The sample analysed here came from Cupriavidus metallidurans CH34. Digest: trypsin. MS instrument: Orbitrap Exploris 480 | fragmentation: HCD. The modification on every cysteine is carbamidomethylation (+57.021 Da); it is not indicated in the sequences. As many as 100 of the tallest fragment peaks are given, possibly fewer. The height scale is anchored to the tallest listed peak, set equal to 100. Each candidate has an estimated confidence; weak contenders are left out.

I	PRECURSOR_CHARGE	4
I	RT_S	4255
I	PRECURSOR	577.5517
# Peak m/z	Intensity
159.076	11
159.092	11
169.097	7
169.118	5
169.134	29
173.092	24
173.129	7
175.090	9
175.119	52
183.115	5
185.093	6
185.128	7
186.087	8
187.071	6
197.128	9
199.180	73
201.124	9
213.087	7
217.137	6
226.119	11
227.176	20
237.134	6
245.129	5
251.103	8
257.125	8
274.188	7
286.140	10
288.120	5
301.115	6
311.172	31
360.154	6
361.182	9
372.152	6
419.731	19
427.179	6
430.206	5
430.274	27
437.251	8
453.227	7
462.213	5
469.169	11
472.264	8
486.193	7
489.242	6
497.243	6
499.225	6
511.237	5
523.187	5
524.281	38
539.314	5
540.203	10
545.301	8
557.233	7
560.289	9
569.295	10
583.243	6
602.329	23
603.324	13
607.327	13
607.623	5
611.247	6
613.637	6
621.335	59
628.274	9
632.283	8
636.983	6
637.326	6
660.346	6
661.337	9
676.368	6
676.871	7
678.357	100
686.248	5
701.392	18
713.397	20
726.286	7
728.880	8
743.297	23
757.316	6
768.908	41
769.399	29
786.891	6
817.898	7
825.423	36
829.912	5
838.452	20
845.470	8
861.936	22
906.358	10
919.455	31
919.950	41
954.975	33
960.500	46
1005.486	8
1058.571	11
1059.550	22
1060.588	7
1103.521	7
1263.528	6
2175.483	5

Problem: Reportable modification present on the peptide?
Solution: No modifications to list.

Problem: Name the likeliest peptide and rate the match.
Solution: LIATADADGQHRPFTPADALAR (99%)

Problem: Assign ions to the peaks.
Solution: y1 175.119 | a2 199.180 | b2 227.176 | internal TAD 288.120 | internal DGQ 301.115 | internal ADGQ 372.152 | y4 430.274 | y5 545.301 | y18(3+) 636.983 | y12(2+) 676.368 | y12(2+) M+1 676.871 | y7 713.397 | y14(2+) 768.908 | y15-17(2+) 817.898 | y16(2+) 861.936 | y17(2+) 919.455 | y17(2+) M+1 919.950 | y18(2+) 954.975 | y19(2+) 1005.486 | y10 1058.571